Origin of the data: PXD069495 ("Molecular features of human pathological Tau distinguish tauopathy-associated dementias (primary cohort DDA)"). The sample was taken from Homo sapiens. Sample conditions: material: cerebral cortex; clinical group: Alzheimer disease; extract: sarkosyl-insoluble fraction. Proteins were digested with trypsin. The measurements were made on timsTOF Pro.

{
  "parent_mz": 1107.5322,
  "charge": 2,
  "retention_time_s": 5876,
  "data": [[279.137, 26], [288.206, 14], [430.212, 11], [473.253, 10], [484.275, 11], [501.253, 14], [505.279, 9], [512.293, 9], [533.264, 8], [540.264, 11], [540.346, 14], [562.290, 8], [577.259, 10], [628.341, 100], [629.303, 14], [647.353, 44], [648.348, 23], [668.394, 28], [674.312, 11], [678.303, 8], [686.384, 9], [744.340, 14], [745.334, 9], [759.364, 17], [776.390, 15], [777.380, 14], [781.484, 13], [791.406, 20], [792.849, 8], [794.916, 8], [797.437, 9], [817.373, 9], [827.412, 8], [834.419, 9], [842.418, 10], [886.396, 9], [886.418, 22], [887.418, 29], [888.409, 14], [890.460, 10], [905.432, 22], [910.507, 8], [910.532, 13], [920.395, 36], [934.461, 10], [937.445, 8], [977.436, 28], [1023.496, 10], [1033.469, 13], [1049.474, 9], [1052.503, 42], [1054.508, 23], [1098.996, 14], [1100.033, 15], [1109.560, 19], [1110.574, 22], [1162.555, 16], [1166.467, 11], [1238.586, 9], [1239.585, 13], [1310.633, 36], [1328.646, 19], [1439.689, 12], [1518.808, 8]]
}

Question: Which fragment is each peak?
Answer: y_2 288.206; y_5 647.353; y_6 776.390; y_7 905.432; y_8 1052.503; y_10 1328.646; b_5 430.212; b_6 501.253; b_8 629.303; b_9 744.340; b_11 886.418; b_12 1049.474; b_13 1162.555; y_4-17 533.264; y_6-17 759.364; y_7-18 887.418; y_7-17 888.409; y_10-18 1310.633; b_7-18 540.264; a_6 473.253; precursor-17(2+) 1098.996

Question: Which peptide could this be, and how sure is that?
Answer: MGGLAAGADAAYIFEEPFDIR, probability 0.99

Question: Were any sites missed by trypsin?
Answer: The peptide contains none.

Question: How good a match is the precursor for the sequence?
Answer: Calc. m/z 1107.5304, error +1.6 ppm.

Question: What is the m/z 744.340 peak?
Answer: m/z 744.340 = b_9; the first 9 residues (MGGLAAGAD), charge 1+.

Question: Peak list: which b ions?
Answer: b5, b6, b8, b9, b11, b12 and b13.